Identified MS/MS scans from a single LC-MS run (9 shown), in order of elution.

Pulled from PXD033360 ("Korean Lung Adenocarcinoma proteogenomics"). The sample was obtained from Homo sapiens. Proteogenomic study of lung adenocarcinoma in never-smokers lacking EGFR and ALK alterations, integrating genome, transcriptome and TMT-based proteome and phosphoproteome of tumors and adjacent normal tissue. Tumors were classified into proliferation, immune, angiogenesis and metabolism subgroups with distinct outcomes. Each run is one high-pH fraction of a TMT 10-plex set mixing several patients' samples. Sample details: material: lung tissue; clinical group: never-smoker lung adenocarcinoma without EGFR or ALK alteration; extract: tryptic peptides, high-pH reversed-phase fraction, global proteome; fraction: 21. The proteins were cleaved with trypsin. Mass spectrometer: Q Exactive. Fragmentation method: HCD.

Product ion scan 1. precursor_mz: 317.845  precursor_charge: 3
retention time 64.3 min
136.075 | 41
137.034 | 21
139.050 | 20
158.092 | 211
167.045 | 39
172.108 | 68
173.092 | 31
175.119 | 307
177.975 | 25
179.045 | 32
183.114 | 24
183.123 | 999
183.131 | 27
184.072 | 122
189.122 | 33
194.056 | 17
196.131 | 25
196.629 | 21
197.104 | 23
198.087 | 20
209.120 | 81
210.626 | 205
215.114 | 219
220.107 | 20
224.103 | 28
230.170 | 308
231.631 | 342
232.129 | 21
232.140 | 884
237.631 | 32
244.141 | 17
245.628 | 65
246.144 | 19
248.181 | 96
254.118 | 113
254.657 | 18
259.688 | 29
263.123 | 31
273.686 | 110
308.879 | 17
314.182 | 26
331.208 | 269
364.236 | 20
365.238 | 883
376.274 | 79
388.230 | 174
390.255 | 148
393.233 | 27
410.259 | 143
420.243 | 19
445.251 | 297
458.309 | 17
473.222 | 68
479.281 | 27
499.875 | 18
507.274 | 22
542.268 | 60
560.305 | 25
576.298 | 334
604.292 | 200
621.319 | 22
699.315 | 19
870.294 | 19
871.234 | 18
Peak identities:
m/z 175.119: y1
m/z 232.140: y2
m/z 331.208: y3
m/z 388.230: y4
m/z 445.251: y5
m/z 393.233: b1
m/z 507.274: b2
m/z 621.319: b4
m/z 158.092: y1-NH3
m/z 215.114: y2-NH3
m/z 314.182: y3-NH3
m/z 542.268: y6-NH3
m/z 604.292: b4-NH3
m/z 365.238: a1
m/z 479.281: a2
m/z 136.075: immonium Y
m/z 230.170: tag ion
Match: [+229.1629]-YNGGVGR (firm, 99%)

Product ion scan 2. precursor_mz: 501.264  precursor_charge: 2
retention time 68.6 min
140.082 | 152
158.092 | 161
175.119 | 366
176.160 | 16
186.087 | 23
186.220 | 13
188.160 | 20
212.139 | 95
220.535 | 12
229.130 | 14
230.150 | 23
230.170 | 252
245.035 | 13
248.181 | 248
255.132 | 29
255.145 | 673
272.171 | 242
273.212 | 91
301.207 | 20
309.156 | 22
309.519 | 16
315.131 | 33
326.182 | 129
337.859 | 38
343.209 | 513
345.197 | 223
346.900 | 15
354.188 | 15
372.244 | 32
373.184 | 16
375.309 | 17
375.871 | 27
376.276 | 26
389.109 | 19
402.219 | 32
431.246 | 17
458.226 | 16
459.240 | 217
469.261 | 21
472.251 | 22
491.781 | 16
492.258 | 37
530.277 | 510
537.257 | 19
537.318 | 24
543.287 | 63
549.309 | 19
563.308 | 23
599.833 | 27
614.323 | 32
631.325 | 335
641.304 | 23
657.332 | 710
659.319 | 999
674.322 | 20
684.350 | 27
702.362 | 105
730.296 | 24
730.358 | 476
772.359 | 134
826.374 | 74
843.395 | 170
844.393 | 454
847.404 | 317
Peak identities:
m/z 175.119: y1
m/z 272.171: y2
m/z 343.209: y3
m/z 472.251: y4
m/z 543.287: y5
m/z 657.332: y7
m/z 345.197: b1
m/z 402.219: b2
m/z 459.240: b3
m/z 530.277: b4
m/z 659.319: b5
m/z 730.358: b6
m/z 158.092: y1-NH3
m/z 255.145: y2-NH3
m/z 326.182: y3-NH3
m/z 641.304: b5-H2O
m/z 431.246: a3
m/z 631.325: a5
m/z 702.362: a6
m/z 492.258: precursor-H2O^2
m/z 186.087: internal GGA
m/z 315.131: internal GGAE
m/z 230.170: tag ion
Match: [+229.1629]-DGGAEAPR (firm, 99%)

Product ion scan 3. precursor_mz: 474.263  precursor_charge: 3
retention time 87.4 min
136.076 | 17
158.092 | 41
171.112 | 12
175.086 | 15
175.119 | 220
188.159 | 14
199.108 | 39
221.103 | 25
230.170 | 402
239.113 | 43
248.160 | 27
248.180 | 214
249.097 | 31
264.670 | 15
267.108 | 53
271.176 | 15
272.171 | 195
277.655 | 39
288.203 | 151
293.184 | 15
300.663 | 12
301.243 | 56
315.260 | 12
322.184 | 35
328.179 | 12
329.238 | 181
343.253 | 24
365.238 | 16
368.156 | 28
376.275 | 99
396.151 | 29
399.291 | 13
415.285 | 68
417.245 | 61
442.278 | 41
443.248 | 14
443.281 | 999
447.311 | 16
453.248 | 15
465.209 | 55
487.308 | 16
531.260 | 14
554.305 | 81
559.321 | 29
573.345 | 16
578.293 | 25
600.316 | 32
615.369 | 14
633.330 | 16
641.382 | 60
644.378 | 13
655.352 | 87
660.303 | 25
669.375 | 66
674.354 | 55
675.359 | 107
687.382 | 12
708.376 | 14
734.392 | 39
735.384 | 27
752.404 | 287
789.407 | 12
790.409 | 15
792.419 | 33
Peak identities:
m/z 175.119: y1
m/z 288.203: y2
m/z 417.245: y3
m/z 554.305: y4
m/z 277.655: y4^2
m/z 655.352: y5
m/z 328.179: y5^2
m/z 752.404: y6
m/z 329.238: b1
m/z 443.281: b2
m/z 669.375: b4
m/z 158.092: y1-NH3
m/z 271.176: y2-NH3
m/z 734.392: y6-H2O
m/z 735.384: y6-NH3
m/z 301.243: a1
m/z 415.285: a2
m/z 641.382: a4
m/z 171.112: internal PT-CO
m/z 199.108: internal PT
m/z 221.103: internal TH-H2O
m/z 239.113: internal TH
m/z 249.097: internal HE-H2O
m/z 267.108: internal HE
m/z 368.156: internal THE
m/z 465.209: internal EPTH
m/z 578.293: internal PTHEI
m/z 230.170: tag ion
Match: [+229.1629]-VNPEPTHEIR (firm, 99%)

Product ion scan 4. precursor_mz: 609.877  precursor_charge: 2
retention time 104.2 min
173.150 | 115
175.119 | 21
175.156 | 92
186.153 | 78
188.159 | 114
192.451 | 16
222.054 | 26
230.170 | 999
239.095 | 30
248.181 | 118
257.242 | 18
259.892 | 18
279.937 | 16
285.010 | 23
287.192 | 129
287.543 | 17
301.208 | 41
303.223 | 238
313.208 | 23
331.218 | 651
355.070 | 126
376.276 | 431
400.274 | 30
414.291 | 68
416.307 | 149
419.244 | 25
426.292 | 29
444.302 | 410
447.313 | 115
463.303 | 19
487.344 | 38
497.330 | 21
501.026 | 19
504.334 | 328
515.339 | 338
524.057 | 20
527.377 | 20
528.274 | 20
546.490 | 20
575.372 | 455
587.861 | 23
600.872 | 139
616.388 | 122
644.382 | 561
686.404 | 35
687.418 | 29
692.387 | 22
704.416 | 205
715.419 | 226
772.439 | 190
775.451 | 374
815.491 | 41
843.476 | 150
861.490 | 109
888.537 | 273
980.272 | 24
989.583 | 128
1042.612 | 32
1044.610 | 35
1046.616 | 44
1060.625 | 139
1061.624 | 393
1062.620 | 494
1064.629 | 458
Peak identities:
m/z 376.276: y1
m/z 447.313: y2
m/z 504.334: y3
m/z 575.372: y4
m/z 704.416: y5
m/z 775.451: y6
m/z 888.537: y7
m/z 331.218: b1
m/z 444.302: b2
m/z 515.339: b3
m/z 644.382: b4
m/z 715.419: b5
m/z 772.439: b6
m/z 843.476: b7
m/z 686.404: y5-H2O
m/z 426.292: b2-H2O
m/z 497.330: b3-H2O
m/z 303.223: a1
m/z 416.307: a2
m/z 487.344: a3
m/z 616.388: a4
m/z 600.872: precursor-H2O^2
m/z 230.170: tag ion
Match: [+229.1629]-TLAEAGAK[+229.1629] (firm, 99%)

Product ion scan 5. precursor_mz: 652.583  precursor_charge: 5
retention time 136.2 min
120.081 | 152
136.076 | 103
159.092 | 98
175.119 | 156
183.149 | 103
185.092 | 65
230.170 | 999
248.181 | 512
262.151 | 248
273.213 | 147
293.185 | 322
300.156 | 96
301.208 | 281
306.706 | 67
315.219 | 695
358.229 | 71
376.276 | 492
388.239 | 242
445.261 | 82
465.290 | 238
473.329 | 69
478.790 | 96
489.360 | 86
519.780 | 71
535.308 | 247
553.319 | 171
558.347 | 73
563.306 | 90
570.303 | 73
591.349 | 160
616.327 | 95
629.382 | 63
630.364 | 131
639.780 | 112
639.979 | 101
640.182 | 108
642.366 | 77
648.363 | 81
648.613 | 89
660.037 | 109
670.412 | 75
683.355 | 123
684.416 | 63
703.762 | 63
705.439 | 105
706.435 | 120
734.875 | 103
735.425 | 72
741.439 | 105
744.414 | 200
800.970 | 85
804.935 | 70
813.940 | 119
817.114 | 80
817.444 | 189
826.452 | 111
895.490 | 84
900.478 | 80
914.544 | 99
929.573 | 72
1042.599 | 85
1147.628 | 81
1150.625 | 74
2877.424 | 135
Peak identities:
m/z 376.276: y1
m/z 929.573: y6
m/z 465.290: y6^2
m/z 591.349: y13^3
m/z 358.229: b1
m/z 445.261: b2
m/z 558.347: b3
m/z 629.382: b4
m/z 744.414: b5
m/z 800.970: b11^2
m/z 735.425: b10-H2O^2
m/z 639.780: precursor-CH4SO^5
m/z 230.170: tag ion
m/z 639.979: precursor-CH4SO^5 isotope
m/z 640.182: precursor-CH4SO^5 2nd isotope
Match: [+229.1629]-QSLADTTK[+229.1629]PSLINIM[+15.9949]IEPQATRK[+229.1629] (good, 90%)

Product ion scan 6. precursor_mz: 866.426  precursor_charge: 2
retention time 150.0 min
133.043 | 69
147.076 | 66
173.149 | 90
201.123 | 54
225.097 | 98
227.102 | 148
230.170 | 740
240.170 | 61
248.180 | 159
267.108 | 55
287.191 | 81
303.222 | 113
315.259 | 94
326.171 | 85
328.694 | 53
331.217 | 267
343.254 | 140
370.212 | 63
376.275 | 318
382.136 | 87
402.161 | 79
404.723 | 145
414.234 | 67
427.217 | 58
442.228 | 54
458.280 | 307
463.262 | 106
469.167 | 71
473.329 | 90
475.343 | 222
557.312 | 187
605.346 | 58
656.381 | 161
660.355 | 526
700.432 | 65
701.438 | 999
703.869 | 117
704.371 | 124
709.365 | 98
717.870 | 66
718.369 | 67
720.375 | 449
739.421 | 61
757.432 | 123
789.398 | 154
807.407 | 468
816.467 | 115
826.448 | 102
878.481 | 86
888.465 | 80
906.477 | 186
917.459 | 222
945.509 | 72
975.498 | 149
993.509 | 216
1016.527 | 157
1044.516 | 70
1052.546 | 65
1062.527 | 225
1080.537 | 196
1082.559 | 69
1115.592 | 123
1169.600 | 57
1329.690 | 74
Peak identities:
m/z 147.076: y1
m/z 343.254: b1
m/z 458.280: b2
m/z 605.346: b3
m/z 720.375: b4
m/z 807.407: b5
m/z 906.477: b6
m/z 993.509: b7
m/z 1080.537: b8
m/z 789.398: b5-H2O
m/z 888.465: b6-H2O
m/z 975.498: b7-H2O
m/z 1062.527: b8-H2O
m/z 315.259: a1
m/z 878.481: a6
m/z 1052.546: a8
m/z 230.170: tag ion
Match: [+229.1629]-IDFDSVSSIM[+15.9949]ASSQ (good, 90%)
Probably co-isolated: [+229.1629]-TPEVTC[+57.0215]VVVDVSHEDPEVK[+229.1629], 3+, precursor 866.46. Ions: y1 376.275, y2 475.343, b3 557.312, b4 656.381, y4 701.438, b5 757.432, y5 816.467, b6 917.459, y6 945.509, b7 1016.527, y7 1082.559, b8 1115.592, y8 1169.600, b10 1329.690

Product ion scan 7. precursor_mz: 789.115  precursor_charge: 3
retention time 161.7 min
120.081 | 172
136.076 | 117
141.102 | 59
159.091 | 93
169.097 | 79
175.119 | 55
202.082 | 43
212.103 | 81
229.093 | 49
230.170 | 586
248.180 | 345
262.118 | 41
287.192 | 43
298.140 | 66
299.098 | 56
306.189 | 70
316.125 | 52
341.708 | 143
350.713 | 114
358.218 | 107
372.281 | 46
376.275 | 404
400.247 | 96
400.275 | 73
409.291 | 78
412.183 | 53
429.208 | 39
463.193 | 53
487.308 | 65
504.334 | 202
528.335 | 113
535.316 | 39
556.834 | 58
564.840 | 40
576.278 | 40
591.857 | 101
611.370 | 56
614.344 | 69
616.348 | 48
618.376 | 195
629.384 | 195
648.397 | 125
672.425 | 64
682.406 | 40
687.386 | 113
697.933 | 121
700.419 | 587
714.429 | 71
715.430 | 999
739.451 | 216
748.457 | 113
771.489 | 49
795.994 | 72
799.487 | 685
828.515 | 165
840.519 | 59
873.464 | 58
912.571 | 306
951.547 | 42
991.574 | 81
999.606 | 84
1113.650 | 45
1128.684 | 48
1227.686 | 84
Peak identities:
m/z 376.275: y1
m/z 504.334: y2
m/z 618.376: y3
m/z 715.430: y4
m/z 358.218: y4^2
m/z 828.515: y5
m/z 991.574: y6
m/z 287.192: b1
m/z 400.275: b2
m/z 528.335: b3
m/z 629.384: b4
m/z 700.419: b5
m/z 799.487: b6
m/z 912.571: b7
m/z 999.606: b8
m/z 1113.650: b9
m/z 1227.686: b10
m/z 487.308: y2-NH3
m/z 611.370: b4-H2O
m/z 682.406: b5-H2O
m/z 372.281: a2
m/z 672.425: a5
m/z 771.489: a6
m/z 202.082: internal SN
m/z 212.103: internal PN
m/z 229.093: internal NN
m/z 262.118: internal NF
m/z 316.125: internal SNN
m/z 429.208: internal LSNN
m/z 463.193: internal SNNF
m/z 120.081: immonium F
m/z 136.076: immonium Y
m/z 230.170: tag ion
Match: [+229.1629]-GLQTAVLSNNFYLPNQK[+229.1629] (firm, 99%)

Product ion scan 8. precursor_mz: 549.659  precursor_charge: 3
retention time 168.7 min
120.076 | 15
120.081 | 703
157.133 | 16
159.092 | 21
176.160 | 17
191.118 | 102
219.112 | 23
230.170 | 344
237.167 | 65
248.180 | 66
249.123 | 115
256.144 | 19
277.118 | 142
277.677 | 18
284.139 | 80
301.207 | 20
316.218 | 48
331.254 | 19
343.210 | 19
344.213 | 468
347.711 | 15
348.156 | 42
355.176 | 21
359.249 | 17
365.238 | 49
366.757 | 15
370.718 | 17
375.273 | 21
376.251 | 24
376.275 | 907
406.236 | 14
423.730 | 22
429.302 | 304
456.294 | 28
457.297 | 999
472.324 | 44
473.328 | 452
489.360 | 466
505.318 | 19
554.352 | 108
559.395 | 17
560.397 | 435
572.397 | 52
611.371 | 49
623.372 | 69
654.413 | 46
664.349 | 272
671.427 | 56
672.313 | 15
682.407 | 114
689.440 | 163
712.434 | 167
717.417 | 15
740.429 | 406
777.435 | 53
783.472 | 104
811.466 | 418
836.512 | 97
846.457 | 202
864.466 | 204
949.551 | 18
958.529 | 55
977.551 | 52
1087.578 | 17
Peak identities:
m/z 376.275: y1
m/z 489.360: y2
m/z 560.397: y3
m/z 689.440: y4
m/z 836.512: y5
m/z 344.213: b1
m/z 457.297: b2
m/z 554.352: b3
m/z 740.429: b4
m/z 811.466: b5
m/z 958.529: b6
m/z 1087.578: b7
m/z 359.249: y1-NH3
m/z 671.427: y4-H2O
m/z 316.218: a1
m/z 429.302: a2
m/z 712.434: a4
m/z 783.472: a5
m/z 191.118: internal AF-CO
m/z 219.112: internal AF
m/z 249.123: internal FE-CO
m/z 256.144: internal PW-CO
m/z 277.118: internal FE
m/z 284.139: internal PW
m/z 348.156: internal AFE
m/z 355.176: internal PWA
m/z 120.081: immonium F
m/z 159.092: immonium W
m/z 230.170: tag ion
Match: [+229.1629]-NIPWAFEAIK[+229.1629] (firm, 99%)
Probably co-isolated: [+229.1629]-ATFDISLVVPK[+229.1629], 3+, precursor 550.01. Ions: y2 473.328, y3 572.397, b4 664.349, b5 777.435, b6 864.466, b7 977.551

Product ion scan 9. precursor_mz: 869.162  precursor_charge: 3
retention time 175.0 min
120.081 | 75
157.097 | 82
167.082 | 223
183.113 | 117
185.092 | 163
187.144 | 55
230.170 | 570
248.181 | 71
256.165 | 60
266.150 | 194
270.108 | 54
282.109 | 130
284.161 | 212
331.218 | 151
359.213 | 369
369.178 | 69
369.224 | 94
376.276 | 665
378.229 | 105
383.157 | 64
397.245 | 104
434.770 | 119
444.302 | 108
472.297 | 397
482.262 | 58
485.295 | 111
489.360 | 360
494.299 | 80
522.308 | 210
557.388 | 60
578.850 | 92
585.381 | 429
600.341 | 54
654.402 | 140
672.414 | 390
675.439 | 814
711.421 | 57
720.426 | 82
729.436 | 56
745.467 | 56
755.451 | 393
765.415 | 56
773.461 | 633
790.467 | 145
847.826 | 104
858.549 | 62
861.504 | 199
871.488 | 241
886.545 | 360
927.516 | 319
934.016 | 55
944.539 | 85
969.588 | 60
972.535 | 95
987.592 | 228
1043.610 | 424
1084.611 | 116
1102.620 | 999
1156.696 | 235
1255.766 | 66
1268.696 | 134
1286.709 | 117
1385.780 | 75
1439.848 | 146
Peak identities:
m/z 376.276: y1
m/z 489.360: y2
m/z 675.439: y3
m/z 790.467: y4
m/z 861.504: y5
m/z 359.213: b1
m/z 472.297: b2
m/z 585.381: b3
m/z 672.414: b4
m/z 773.461: b5
m/z 886.545: b6
m/z 987.592: b7
m/z 1102.620: b8
m/z 1286.709: b10
m/z 1385.780: b11
m/z 944.539: y6-CH4SO
m/z 1043.610: y7-CH4SO
m/z 1156.696: y8-CH4SO
m/z 1255.766: y9-CH4SO
m/z 1439.848: y11-CH4SO
m/z 654.402: b4-H2O
m/z 755.451: b5-H2O
m/z 969.588: b7-H2O
m/z 1084.611: b8-H2O
m/z 1268.696: b10-H2O
m/z 331.218: a1
m/z 444.302: a2
m/z 557.388: a3
m/z 745.467: a5
m/z 858.549: a6
m/z 847.826: precursor-CH4SO^3
m/z 157.097: internal PS-CO
m/z 167.082: internal PS-H2O
m/z 185.092: internal PS
m/z 266.150: internal PSV-H2O
m/z 284.161: internal PSV
m/z 397.245: internal PSVI
m/z 230.170: tag ion
Match: [+229.1629]-ELLSTITDPSVIVM[+15.9949]ADWLK[+229.1629] (good, 90%)